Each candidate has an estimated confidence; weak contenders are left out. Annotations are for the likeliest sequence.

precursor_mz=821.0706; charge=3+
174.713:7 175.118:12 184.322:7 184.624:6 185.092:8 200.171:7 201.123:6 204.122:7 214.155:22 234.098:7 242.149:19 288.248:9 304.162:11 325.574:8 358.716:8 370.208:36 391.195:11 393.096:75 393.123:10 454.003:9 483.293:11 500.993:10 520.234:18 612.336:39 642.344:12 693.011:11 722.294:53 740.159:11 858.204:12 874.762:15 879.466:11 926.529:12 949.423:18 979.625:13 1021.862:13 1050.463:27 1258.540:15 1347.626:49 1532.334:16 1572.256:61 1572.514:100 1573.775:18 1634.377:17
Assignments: 175.12 y(1), 304.16 y(2), 391.20 y(3), 520.23 y(4), 722.29 y(6), 949.42 y(8), 1050.46 y(9), 1347.63 y(12), 242.15 b(2), 370.21 b(3), 483.29 b(4), 612.34 b(5), 214.16 a(2)
Top candidate: [+57.0215]-LAQIEISQSSPSLTQVSDESER (likely, 70%); else something else (unlikely, 30%)

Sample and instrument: The sample analysed here came from Schistosoma mansoni. Recorded for this sample: material: esophageal fragment of adult worm; time: adult, 45 days after mouse infection. Proteolysis: trypsin. Instrument | Q Exactive HF.